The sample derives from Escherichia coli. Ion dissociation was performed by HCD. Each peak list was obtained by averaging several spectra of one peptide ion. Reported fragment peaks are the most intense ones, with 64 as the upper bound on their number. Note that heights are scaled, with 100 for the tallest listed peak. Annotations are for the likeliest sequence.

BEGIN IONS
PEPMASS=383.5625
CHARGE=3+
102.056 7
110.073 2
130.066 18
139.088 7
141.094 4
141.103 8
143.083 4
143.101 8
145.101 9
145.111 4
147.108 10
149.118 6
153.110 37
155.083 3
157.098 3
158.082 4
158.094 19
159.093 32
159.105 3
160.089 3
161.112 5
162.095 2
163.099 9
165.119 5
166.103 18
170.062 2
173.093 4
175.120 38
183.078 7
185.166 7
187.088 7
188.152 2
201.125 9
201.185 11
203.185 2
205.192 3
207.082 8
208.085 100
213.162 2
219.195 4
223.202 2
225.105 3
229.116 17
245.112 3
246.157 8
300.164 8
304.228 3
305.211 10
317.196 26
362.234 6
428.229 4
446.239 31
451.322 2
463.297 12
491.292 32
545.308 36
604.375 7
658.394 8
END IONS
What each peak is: 175.120 is y1 +R, 246.157 is y2 +A, 317.196 is y3 +A, 446.239 is y4 +E, 545.308 is y5 +V, 658.394 is y6 +I, 491.292 is b1 +[+304.2054]-W, 604.375 is b2 +I, 158.094 is y1-NH3, 428.229 is y4-H2O, 463.297 is a1, 143.083 is internal AA, 185.166 is internal IV-CO, 201.125 is internal VE-CO, 213.162 is internal IV, 229.116 is internal VE, 102.056 is Imm-E, 159.093 is Imm-W, 305.211 is whole tag
Best match: [+304.2054]-WIVEAAR [99%]
Modified residues: an iTRAQ 8-plex tag on the N-terminus; Calculated mass: 1147.6656 Da; Share of listed intensity explained: 47%; Cleavages seen: 6 of 6; From protein: Small ribosomal subunit protein uS7 (rpsG, P02359); Position in protein: 103-109; Protein's organism: Escherichia coli